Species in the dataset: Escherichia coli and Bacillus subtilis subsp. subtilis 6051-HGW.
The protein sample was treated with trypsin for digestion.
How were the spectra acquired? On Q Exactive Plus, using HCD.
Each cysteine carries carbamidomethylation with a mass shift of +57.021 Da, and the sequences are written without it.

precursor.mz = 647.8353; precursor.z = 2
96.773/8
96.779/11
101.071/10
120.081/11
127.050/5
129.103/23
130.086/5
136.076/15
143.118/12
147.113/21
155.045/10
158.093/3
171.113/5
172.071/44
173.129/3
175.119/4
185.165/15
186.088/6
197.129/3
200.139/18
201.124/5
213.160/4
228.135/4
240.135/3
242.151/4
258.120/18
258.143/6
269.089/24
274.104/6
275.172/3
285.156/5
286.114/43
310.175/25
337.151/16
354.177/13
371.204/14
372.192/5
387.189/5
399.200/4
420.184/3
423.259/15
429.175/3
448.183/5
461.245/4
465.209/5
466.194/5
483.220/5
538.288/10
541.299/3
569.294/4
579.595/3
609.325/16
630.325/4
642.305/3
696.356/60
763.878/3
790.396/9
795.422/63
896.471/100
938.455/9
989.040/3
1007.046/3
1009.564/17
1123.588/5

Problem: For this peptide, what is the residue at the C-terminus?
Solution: Lysine (K).

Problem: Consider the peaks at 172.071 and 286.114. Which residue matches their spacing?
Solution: The gap equals 114.043 and corresponds to asparagine (N), which has a residue mass of 114.043.

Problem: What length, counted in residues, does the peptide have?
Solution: Its length is 12 residues.

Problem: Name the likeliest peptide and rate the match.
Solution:
  GNNLTVSADLYK (99%)

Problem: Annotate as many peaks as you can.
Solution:
147.113 y_1 +K
310.175 y_2 +Y
423.259 y_3 +L
538.288 y_4 +D
609.325 y_5 +A
696.356 y_6 +S
795.422 y_7 +V
896.471 y_8 +T
1009.564 y_9 +L
1123.588 y_10 +N
172.071 b_2 +GN
286.114 b_3 +N
399.200 b_4 +L
129.103 y_1-H2O
130.086 y_1-NH3
155.045 b_2-NH3
269.089 b_3-NH3
483.220 b_5-NH3
258.120 a_3
371.204 a_4
173.129 int TV-CO
200.139 int NL-CO
201.124 int TV
228.135 int NL
240.135 int VSA-H2O
258.143 int VSA
274.104 int SAD
387.189 int SADL
136.076 Y immonium

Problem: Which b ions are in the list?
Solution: b2, b3 and b4.

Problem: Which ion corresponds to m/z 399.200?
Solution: At m/z 399.200 the ion is b_4, which denotes the first 4 residues (GNNL), charge 1+.